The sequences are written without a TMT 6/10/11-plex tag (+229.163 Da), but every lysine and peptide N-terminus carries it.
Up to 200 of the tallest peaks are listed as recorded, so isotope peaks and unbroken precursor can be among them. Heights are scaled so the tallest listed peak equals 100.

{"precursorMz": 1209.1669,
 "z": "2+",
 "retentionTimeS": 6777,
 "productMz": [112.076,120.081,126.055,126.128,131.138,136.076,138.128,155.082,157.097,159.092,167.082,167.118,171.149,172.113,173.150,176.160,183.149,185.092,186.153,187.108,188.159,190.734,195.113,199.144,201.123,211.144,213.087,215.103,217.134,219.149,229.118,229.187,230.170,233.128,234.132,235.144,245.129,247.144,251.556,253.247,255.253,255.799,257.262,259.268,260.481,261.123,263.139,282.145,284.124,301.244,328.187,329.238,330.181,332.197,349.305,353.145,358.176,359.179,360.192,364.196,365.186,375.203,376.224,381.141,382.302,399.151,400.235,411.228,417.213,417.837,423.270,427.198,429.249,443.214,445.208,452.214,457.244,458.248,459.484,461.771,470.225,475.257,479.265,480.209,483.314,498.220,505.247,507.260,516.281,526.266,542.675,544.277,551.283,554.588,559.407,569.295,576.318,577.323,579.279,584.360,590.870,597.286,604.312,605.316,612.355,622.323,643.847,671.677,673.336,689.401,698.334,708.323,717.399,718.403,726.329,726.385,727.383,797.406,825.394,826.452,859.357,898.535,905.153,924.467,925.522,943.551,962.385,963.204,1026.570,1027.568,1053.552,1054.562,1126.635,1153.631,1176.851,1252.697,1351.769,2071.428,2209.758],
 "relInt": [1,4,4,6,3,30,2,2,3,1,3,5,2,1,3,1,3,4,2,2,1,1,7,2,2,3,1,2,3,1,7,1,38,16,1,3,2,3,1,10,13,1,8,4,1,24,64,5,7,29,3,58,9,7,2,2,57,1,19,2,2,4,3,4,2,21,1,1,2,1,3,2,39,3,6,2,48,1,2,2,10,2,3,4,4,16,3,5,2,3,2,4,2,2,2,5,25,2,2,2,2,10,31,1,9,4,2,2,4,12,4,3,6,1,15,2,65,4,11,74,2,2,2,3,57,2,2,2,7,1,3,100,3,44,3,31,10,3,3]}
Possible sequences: {"VPGEDVVEVVVSPPYVFLPF": "firm"}
Mods: only the fixed ones; Molecular formula: C115[13C]4H178N21[15N]O31; Share of listed intensity explained: 75%; Backbone bonds with an ion: 12 of 19; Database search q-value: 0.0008; Precursor neutral mass: 2416.319 Da
Annotated peaks: 1054.562 is b8; 826.452 is b6; 727.383 is b5; 263.139 is y2; 329.238 is b1; 358.176 is PPY internal; 925.522 is b7; 457.244 is PPYV internal; 1153.631 is b9; 230.170 is intact tag; 1252.697 is b10; 604.312 is PPYVF internal; 136.076 is immonium Y; 301.244 is a1; 261.123 is PY internal; 399.151 is PGED internal; 360.192 is PYV internal; 233.128 is PY-CO internal; 498.220 is PGEDV internal; 1351.769 is b11; 597.286 is PGEDVV internal; 612.355 is b4; 195.113 is PP internal; 229.118 is VE internal; 1026.570 is a8; 284.124 is PGE internal; 717.399 is PPYVFL internal; 126.128 is reporter; 445.208 is SPPY internal; 282.145 is SPP internal; 507.260 is PYVF internal; 167.118 is PP-CO internal; 185.092 is SP internal; 483.314 is b3; 120.081 is immonium F; 376.224 is y3; 247.144 is VF internal; 328.187 is VVE internal; 131.138 is reporter; 157.097 is SP-CO internal; 183.149 is LP-CO internal; 167.082 is SP-H2O internal; 443.214 is EDVV internal; 211.144 is LP internal; 199.144 is VV internal; 245.129 is y2-H2O; 201.123 is VE-CO internal; 155.082 is PG internal; 584.360 is a4; 187.108 is VS internal; 215.103 is DV internal; 171.149 is VV-CO internal; 219.149 is VF-CO internal; 718.403 is PPYVFL internal M+1; 1027.568 is a8 M+1; 458.248 is PPYV internal M+1; 605.316 is PPYVF internal M+1; 234.132 is PY-CO internal M+1; 359.179 is PPY internal M+1

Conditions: Taxonomy: Lathyrus oleraceus subsp. oleraceus. The digestion used trypsin. The peptides were measured on Q Exactive.